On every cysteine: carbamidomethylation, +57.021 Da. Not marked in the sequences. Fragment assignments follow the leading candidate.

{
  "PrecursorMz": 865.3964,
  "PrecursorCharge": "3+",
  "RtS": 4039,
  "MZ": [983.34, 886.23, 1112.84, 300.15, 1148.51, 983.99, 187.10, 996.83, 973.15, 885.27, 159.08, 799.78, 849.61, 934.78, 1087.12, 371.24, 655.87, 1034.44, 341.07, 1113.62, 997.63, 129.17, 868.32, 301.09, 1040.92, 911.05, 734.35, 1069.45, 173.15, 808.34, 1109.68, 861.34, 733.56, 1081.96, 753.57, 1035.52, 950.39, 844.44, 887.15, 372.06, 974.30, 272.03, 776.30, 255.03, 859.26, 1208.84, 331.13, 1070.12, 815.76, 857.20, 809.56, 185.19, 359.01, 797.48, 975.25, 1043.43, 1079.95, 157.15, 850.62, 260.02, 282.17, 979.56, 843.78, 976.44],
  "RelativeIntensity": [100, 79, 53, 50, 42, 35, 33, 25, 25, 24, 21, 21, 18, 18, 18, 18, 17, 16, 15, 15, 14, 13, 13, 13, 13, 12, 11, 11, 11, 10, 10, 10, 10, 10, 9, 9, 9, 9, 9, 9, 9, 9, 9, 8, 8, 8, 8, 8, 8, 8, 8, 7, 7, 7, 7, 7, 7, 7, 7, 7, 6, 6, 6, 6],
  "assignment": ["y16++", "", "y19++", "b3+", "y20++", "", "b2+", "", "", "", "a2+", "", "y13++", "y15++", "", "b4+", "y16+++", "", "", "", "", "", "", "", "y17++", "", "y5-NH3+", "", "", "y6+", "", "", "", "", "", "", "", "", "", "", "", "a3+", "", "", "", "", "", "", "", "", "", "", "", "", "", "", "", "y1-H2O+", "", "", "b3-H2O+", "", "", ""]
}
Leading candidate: DALASGDPVAAENYFQHGEHYFR [90%]
Mods: none; Chemical formula: C116H160N32O37; Calculated mass: 2593.1622 Da; Explained intensity: 41%; Bonds covered: 8 of 22; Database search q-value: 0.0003; Observed mass: 2593.167 Da; Residues the ladder does not order: D1-A2, S5-G6, V9-A10, A11-H17, G18-R23

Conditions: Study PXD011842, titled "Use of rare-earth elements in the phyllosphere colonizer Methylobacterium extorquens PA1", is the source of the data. In terms of species, the sample is from Methylorubrum extorquens PA1. Experimental condition: strain: PA1; material: bacterial cells. The protease used was trypsin. Acquisition: HCD on Orbitrap Fusion. Low-resolution MS/MS; allow 0.5 m/z on fragment masses.